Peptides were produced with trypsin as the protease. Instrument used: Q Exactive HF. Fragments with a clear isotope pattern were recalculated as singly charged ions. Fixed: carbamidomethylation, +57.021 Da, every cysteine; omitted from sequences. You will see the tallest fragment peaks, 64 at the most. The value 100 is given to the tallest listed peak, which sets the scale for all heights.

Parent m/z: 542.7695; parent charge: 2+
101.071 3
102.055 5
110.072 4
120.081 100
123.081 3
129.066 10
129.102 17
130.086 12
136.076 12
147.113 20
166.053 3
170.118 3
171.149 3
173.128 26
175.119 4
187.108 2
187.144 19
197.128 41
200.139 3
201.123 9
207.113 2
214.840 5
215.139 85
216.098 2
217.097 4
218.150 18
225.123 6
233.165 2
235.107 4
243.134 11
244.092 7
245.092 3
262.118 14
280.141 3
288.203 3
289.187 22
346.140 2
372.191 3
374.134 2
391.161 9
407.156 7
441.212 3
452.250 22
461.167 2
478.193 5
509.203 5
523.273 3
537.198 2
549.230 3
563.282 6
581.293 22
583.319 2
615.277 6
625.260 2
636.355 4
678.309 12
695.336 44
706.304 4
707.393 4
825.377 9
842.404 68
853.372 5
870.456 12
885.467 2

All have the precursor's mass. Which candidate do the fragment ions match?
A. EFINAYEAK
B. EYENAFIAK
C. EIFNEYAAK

C, EIFNEYAAK. Tally of matched b and y ions: 4 for A, 2 for B and 8 for C.

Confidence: 0.99
Marked peaks: 102.055 a1, 120.081 imm F, 129.102 y1-18, 130.086 y1-17, 136.076 imm Y, 147.113 y1, 200.139 y2-18, 201.123 y2-17, 207.113 int YA-28, 215.139 a2, 216.098 int NE-28, 218.150 y2, 225.123 b2-18, 235.107 int YA, 243.134 b2, 244.092 int NE, 262.118 int FN, 289.187 y3, 372.191 b3-18, 391.161 int FNE, 407.156 int NEY, 452.250 y4, 478.193 int NEYA, 563.282 y5-18, 581.293 y5, 615.277 b5-18, 678.309 y6-17, 695.336 y6, 825.377 y7-17, 842.404 y7